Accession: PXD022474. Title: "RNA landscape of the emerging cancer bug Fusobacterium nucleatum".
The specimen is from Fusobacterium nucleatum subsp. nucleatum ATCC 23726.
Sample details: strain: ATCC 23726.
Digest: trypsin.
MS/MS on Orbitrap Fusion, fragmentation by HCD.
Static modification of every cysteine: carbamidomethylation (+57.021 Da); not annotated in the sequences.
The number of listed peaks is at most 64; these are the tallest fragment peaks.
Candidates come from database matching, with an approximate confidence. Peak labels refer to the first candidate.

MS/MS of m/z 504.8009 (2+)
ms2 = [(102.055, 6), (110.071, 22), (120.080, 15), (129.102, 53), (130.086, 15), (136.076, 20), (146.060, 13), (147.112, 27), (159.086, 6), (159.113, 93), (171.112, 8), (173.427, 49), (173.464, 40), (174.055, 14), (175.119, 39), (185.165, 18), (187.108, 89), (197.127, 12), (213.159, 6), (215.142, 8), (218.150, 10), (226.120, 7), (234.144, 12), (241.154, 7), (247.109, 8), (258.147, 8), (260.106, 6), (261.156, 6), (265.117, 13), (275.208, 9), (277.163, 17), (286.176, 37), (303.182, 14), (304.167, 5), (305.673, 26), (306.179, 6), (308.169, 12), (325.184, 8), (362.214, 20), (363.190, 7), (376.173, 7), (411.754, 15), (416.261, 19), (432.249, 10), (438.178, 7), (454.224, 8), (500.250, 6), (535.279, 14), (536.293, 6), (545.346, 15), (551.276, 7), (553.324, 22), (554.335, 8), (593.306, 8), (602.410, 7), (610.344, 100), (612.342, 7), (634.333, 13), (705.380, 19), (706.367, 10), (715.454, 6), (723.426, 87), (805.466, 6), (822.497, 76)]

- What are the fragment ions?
  175.119 y1 | 303.182 y2 | 416.261 y3 | 553.324 y4 | 277.163 y4^2 | 610.344 y5 | 305.673 y5^2 | 723.426 y6 | 362.214 y6^2 | 822.497 y7 | 411.754 y7^2 | 187.108 b2 | 286.176 b3 | 536.293 y4-NH3 | 593.306 y5-NH3 | 805.466 y7-NH3 | 159.113 a2 | 171.112 internal-LG | 185.165 internal-VL-CO | 213.159 internal-VL | 308.169 internal-LGH | 110.071 imm H

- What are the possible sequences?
  SVVLGHIQR
P(correct): 99%

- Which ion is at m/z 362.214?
  That's y6^2 at m/z 362.214, in other words the last 6 residues (LGHIQR), charge 2+.

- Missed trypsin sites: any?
  No missed cleavages.

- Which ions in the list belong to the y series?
  y1, y2, y3, y4, y5, y6 and y7.